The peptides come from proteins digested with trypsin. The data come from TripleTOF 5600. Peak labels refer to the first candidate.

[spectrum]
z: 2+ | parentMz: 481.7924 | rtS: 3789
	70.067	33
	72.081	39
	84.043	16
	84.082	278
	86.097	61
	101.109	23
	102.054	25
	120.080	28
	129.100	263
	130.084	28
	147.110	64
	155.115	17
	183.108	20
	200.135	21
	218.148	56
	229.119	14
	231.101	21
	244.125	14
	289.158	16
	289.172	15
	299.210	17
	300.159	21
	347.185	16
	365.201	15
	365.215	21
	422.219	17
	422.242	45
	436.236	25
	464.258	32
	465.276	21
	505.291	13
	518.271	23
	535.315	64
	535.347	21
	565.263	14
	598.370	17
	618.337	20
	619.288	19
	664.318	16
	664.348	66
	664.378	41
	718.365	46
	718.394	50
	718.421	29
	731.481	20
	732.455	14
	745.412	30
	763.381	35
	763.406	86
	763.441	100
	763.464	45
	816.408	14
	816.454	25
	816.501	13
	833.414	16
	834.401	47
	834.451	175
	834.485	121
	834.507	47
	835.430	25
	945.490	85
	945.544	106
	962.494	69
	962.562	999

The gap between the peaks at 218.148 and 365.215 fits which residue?
The residue mass of phenylalanine (F) is 147.068, which matches the gap of 147.067.

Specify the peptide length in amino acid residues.
Number of residues: 9.

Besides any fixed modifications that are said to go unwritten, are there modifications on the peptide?
No, there is none to report.

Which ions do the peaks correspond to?
| m/z | ion |
|---|---|
| 147.11 | y1 +K |
| 218.15 | y2 +A |
| 365.22 | y3 +F |
| 422.24 | y4 +G |
| 535.32 | y5 +L |
| 664.38 | y6 +E |
| 763.44 | y7 +V |
| 834.49 | y8 +A |
| 200.14 | b2 +KA |
| 299.21 | b3 +V |
| 598.37 | b6 +ELG |
| 745.41 | b7 +F |
| 816.45 | b8 +A |
| 129.10 | y1-H2O |
| 130.08 | y1-NH3 |
| 183.11 | b2-NH3 |
| 101.11 | a1 |
| 962.56 | precursor |
| 72.08 | Imm-V |
| 84.04 | Imm-E-H2O |
| 84.08 | Imm-K-NH3 |
| 86.10 | Imm-L/I |
| 102.05 | Imm-E |
| 120.08 | Imm-F |

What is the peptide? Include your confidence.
{"KAVELGFAK": "99%"}

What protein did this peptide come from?
Pyruvate kinase (Lreu_0751, A5VJJ1, Limosilactobacillus reuteri), residues 437 to 445.

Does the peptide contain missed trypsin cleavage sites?
1 (after K1).

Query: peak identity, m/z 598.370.
The ion at m/z 598.370 is b6, corresponding to the first 6 residues (KAVELG), charge 1+.

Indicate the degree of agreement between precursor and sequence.
Theoretical m/z 481.7871; mass error +11.0 ppm.